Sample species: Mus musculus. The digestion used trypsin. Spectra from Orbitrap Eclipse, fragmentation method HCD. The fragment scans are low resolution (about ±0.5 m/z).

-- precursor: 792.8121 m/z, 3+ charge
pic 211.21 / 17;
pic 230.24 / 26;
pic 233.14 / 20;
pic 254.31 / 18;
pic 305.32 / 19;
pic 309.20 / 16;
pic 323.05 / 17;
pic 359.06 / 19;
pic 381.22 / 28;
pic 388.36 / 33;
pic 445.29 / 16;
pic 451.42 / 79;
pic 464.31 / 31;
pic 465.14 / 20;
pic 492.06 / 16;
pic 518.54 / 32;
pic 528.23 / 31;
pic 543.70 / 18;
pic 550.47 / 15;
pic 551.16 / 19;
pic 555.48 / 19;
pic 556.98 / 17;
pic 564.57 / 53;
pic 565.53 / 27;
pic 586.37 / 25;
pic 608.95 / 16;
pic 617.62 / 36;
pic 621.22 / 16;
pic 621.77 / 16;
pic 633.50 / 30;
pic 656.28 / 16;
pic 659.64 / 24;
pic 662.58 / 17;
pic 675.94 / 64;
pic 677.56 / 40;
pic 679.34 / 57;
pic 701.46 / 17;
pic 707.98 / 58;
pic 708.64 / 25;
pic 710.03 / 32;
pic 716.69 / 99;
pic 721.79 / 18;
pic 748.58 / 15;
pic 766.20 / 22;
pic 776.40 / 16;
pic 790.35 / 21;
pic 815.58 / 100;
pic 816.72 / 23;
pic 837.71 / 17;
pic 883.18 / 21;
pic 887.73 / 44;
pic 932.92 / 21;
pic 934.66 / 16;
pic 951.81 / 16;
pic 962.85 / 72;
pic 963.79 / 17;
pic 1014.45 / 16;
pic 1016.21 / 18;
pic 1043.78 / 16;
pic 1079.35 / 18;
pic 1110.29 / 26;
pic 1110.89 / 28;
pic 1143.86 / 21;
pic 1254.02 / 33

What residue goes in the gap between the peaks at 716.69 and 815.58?
They sit 98.89 apart, and that matches valine (V) (residue mass 99.07).

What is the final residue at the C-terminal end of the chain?
K, lysine.

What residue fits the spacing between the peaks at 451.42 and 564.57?
That is a gap of 113.15, so it matches leucine or isoleucine (L/I) (residue mass 113.08).

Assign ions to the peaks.
y1 451.42
b2 518.54
y2 564.57
b3 617.62
y9^2 or y3-H2O 659.64
y3 677.56
y10^2 707.98
b4 716.69
b5 815.58
b5 iso1 816.72
y5 887.73
b6 962.85

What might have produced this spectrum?
(tmtpro)-NVVVVFPPGEM(ox)PIILK(tmtpro)
Match probability: 98%

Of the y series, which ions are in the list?
y1, y2, y3, y5 and y10.

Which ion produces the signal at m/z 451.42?
The ion y1 gives the peak at m/z 451.42; it corresponds to the last residue (K), charge 1+.